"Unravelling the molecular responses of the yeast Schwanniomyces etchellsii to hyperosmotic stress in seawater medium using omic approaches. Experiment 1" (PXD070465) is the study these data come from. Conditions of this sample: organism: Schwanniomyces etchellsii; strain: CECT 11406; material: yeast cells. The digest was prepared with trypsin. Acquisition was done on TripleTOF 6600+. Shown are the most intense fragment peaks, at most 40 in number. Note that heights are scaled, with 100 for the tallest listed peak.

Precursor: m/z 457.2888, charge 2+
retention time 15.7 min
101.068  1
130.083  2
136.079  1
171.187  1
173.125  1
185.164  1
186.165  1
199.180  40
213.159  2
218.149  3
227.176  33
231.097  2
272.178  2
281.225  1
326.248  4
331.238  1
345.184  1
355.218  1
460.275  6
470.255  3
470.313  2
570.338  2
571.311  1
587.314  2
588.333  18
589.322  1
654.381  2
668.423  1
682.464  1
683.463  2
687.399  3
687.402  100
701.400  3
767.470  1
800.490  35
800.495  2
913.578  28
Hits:
  ILVQEIAK | 99%
Molecular formula: C42H76N10O12; Calculated mass: 912.5644 Da; Backbone bonds with an ion: 7 of 7; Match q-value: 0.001; Residues the ladder does not order: none
Fragment assignments: {"185.164": "internal LV-CO", "199.180": "a2", "213.159": "internal LV", "218.149": "y2", "227.176": "b2", "326.248": "b3", "331.238": "y3", "460.275": "y4", "571.311": "y5-NH3", "588.333": "y5", "687.402": "y6", "767.470": "b7", "800.490": "y7", "913.578": "p"}